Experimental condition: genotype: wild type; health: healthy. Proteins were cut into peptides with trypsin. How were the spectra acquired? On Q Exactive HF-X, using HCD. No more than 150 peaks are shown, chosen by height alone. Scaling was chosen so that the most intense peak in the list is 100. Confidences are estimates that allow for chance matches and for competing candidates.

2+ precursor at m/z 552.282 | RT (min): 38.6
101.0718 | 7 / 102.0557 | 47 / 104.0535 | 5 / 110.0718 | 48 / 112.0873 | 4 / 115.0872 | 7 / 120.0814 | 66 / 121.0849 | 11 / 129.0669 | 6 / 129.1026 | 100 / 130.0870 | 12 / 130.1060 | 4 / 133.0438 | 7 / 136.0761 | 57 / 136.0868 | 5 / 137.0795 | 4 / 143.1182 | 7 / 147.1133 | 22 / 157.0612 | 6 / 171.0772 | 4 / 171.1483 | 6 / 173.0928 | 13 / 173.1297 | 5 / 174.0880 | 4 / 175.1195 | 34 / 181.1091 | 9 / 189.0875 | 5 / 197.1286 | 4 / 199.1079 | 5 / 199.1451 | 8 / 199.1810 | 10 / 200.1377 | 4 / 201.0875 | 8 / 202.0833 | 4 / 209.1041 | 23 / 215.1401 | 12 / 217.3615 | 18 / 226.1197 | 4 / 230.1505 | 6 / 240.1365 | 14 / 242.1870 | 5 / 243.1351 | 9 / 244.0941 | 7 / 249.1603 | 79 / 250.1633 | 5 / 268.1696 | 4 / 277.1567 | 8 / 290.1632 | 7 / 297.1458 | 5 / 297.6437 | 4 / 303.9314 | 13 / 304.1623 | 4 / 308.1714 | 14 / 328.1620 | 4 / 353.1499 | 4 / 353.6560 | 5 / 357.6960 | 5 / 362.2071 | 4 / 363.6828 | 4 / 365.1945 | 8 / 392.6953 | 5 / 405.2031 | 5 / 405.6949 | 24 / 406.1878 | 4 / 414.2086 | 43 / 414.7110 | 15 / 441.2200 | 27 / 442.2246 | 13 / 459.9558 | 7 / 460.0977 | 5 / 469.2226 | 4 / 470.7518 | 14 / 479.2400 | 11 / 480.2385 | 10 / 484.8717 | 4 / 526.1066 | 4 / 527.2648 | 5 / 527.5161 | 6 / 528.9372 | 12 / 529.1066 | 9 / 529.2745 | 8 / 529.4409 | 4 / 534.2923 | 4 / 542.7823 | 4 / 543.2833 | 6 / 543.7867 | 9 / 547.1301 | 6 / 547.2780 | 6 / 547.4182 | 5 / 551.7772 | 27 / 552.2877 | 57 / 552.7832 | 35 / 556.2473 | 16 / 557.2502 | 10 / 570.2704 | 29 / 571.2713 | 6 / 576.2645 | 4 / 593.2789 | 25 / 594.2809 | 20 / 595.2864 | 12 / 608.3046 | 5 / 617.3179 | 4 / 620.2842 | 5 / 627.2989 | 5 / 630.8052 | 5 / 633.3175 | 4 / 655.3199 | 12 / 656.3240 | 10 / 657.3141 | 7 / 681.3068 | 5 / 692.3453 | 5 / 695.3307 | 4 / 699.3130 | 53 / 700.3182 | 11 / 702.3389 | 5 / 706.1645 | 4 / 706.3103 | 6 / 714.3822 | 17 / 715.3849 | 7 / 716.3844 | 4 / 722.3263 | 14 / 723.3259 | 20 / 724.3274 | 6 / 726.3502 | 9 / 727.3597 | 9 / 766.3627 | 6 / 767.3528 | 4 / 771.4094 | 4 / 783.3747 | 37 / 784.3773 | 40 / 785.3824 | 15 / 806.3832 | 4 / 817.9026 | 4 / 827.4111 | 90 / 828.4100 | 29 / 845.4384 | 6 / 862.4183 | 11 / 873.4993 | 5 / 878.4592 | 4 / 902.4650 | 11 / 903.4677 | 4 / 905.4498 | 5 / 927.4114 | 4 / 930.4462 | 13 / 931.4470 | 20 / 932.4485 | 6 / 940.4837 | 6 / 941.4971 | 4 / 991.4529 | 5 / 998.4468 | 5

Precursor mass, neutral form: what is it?
1102.549 Da, found by subtracting 1.00728 from the m/z and multiplying the difference by 2.

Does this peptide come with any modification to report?
The answer is no.

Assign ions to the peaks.
y1 175.1195
y3 469.2226
y4 570.2704
y5 699.3130
y6 827.4111
y6²⁺ 414.2086
y7 940.4837
y7²⁺ 470.7518
b2 277.1567
b4 534.2923
y5-H2O 681.3068
y6-H2O²⁺ 405.2031
y6-NH3²⁺ 405.6949
a2 249.1603
precursor-H2O²⁺ 543.2833
imm. E 102.0557
imm. M 104.0535
imm. R-NH3 112.0873
imm. Y 136.0761
imm. Y M+1 137.0795
a2 M+1 250.1633
y6²⁺ M+1 414.7110
y4 M+1 571.2713
y5 M+1 700.3182
y6 M+1 828.4100

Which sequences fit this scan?
YIKETYMR - 99%
Likely also present: HAVGNNEFGAVDHER (3+, m/z 551.26): b2 209.1041, y2 304.1623, b3 308.1714, b4 365.1945, y3 441.2200, b5 479.2400, y4 556.2473, b6 593.2789, y5 655.3199, b7 722.3263, y6 726.3502, y7 783.3747, y8 930.4462